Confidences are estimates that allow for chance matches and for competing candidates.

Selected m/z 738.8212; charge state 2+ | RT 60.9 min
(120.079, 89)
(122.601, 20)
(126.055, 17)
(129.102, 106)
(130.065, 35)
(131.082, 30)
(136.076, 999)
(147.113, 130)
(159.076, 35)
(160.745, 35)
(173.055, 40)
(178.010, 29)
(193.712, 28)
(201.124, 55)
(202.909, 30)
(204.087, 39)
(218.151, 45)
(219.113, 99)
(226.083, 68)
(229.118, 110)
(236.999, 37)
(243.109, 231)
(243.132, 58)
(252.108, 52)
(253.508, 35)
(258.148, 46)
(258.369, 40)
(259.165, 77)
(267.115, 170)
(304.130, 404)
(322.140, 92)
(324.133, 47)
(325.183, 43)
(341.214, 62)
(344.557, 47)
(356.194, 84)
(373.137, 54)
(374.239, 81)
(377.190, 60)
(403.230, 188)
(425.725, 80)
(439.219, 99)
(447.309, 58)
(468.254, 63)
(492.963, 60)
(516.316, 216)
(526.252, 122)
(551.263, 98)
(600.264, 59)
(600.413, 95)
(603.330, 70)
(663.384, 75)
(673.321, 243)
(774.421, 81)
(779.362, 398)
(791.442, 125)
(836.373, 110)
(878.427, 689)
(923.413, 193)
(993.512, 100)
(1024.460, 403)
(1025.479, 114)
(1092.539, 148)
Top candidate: GTYMTSYFSYEK (0.99)
Monoisotopic mass: 1475.6279 Da | Precursor mass error: -0.0 ppm | Bonds covered: 9 of 11 | Organism: Plasmodium falciparum
Fragment ions: imm F (120.079); y1-H2O (129.102); a2 (131.082); imm Y (136.076); y1 (147.113); b2 (159.076); y2-H2O (258.148); b3-H2O (304.130); b3 (322.140); y3 (439.219); y4 (526.252); y5 (673.321); y6 (836.373); y7 (923.413); y8 (1024.460)

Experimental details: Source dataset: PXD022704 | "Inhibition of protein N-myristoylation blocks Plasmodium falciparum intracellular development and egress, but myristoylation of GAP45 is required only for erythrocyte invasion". Species of origin: Plasmodium falciparum 3D7. Conditions of this sample: strain: 3D7; material: schizont-stage parasites (saponin-lysed infected erythrocytes); treatment: vehicle (DMSO); time: 11 hours labelling, 34 to 45 hours post-invasion; medium: RPMI 1640 with Albumax II; extract: YnMyr-labelled proteins, neutravidin enriched. Digested with trypsin. Which instrument? Q Exactive.